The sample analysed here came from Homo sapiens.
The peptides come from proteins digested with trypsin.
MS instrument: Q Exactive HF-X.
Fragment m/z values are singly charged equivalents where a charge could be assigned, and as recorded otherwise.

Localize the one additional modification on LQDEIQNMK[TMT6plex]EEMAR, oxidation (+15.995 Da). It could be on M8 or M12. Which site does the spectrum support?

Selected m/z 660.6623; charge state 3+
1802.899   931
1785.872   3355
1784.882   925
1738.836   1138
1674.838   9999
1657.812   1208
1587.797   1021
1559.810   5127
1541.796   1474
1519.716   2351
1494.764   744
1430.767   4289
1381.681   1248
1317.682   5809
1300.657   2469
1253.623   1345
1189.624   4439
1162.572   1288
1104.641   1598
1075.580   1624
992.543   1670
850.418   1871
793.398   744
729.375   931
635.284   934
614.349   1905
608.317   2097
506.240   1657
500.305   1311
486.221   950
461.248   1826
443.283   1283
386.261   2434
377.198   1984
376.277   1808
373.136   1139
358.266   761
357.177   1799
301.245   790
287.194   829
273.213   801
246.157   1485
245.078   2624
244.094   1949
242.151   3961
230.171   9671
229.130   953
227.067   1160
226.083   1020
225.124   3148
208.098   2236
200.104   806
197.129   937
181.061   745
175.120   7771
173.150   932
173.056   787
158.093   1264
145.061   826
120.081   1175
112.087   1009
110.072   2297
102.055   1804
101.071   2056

site: M8 | peptide: LQDEIQNM[Oxidation]K[TMT6plex]EEMAR. M8, not M12, is consistent with y3 at 377.198, y4 at 506.240 and y6 at 992.543.

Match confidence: very strong, 99%
Assigned peaks: Imm-Q at 101.071; Imm-E at 102.055; Imm-R-NH3 at 112.087; y1-NH3 at 158.093; y1 at 175.120; b2-NH3 at 225.124; y2-NH3 at 229.130; intact tag at 230.171; b2 at 242.151; y2 at 246.157; b3 at 357.177; internal-QDE at 373.136; y3 at 377.198; b4 at 486.221; y4 at 506.240; y5 at 635.284; b11-H2O²⁺ at 793.398; y6 at 992.543; y7-CH4SO at 1075.580; y8-CH4SO at 1189.624; y8 at 1253.623; y9-CH4SO at 1317.682; y9 at 1381.681; y10-CH4SO at 1430.767; y10 at 1494.764; y11-CH4SO at 1559.810; y12-CH4SO at 1674.838; y12 at 1738.836; y13-CH4SO at 1802.899